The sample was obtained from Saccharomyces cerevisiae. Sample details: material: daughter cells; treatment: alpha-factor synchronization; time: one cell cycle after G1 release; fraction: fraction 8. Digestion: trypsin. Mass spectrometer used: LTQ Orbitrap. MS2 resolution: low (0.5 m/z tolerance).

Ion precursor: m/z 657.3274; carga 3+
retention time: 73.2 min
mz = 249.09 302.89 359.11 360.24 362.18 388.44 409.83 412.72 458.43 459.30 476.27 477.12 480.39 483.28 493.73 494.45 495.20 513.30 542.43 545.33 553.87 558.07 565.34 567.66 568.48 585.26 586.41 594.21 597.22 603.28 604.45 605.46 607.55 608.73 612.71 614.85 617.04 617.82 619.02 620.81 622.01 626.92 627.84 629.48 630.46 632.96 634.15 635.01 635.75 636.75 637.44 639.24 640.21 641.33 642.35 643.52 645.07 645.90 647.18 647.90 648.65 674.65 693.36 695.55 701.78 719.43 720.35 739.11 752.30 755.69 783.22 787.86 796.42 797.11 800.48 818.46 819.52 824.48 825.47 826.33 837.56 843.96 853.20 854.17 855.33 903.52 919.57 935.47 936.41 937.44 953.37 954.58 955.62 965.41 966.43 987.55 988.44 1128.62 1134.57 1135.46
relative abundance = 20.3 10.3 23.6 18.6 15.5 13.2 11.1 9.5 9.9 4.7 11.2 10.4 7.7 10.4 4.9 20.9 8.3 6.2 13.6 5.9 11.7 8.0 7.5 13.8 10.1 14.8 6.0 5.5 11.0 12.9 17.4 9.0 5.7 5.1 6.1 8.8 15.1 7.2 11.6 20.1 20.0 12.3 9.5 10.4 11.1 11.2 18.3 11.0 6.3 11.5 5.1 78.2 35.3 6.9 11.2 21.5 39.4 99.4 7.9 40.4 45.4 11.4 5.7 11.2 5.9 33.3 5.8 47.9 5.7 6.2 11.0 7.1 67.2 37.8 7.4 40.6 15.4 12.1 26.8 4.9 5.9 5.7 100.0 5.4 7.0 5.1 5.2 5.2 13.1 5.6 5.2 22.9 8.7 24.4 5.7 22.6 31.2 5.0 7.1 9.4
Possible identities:
1. QHLDSFNYFVDTDLKK, probability 0.99
Chemical formula: C90H132N22O28
Monoisotopic mass: 1968.9581 Da
Mass error: +1.1 ppm
Intensity explained: 32%
Protein: DNA-directed RNA polymerase III subunit RPC2 (RET1, P22276)
Position in protein: 60-75
Residues whose order the peaks leave open: F6-N7, T12-D13, L14-K16
Marked peaks: 249.09: b2-17; 302.89: y5^2+; 362.18: b3-17; 388.44: y3; 409.83: y7^2+; 476.27: b4-18; 483.28: y8^2+; 494.45: b8-18^2+ or b4; 604.45: y5; 605.46: y5 13C; 614.85: y15^3+; 695.55: y11^2+; 719.43: y6; 720.35: y6 13C; 739.11: y12^2+; 796.42: y13^2+; 800.48: y7-18; 818.46: y7; 819.52: y7 13C; 824.48: b7-18; 853.20: y14^2+; 965.41: y8; 966.43: y8 13C; 1128.62: y9